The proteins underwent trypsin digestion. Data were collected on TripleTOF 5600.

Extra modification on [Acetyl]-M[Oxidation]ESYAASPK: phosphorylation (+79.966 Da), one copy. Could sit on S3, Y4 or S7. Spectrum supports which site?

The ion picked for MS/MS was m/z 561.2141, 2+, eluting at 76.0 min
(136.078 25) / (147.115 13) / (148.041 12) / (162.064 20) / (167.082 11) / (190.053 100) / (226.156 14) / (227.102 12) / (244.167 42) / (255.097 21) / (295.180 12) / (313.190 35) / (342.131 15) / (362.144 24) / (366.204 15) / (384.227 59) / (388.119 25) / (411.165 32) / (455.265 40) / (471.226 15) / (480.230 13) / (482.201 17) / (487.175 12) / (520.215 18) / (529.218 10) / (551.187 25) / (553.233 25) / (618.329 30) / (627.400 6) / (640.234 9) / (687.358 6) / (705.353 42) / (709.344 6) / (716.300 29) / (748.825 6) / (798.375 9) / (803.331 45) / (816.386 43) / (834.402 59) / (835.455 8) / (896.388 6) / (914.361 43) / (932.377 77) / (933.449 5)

The signal assigned to y(3)+ at 411.165, y(4)+ at 482.201 and y(5)+ at 553.233 is compatible with S7 and not with Y4. y(3)+ at 411.165, y(5)+ at 553.233 and y(6)+ at 716.300 can be explained by S7 but not by S3. site: S7 | peptide: [Acetyl]-M[Oxidation]ESYAAS[Phospho]PK.

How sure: 99%
Fragment assignments: 190.05 -> b(1)+ | 932.38 -> y(8)+ | 384.23 -> y(4)-H3PO4+ | 834.40 -> y(8)-H3PO4+ | 803.33 -> y(7)+ | 914.36 -> y(8)-H2O+ | 244.17 -> y(2)+ | 705.35 -> y(7)-H3PO4+ | 455.27 -> y(5)-H3PO4+ | 313.19 -> y(3)-H3PO4+ | 411.17 -> y(3)+ | 618.33 -> y(6)-H3PO4+ | 716.30 -> y(6)+ | 136.08 -> imm Y | 388.12 -> b(3)-H2O+ | 551.19 -> b(4)-H2O+ | 553.23 -> y(5)+ | 255.10 -> b(2)-CH4SO+ | 482.20 -> y(4)+ | 342.13 -> b(3)-CH4SO+ | 226.16 -> y(2)-H2O+ | 147.12 -> y(1)+ | 529.22 -> precursor-CH4SO++ | 640.23 -> b(5)+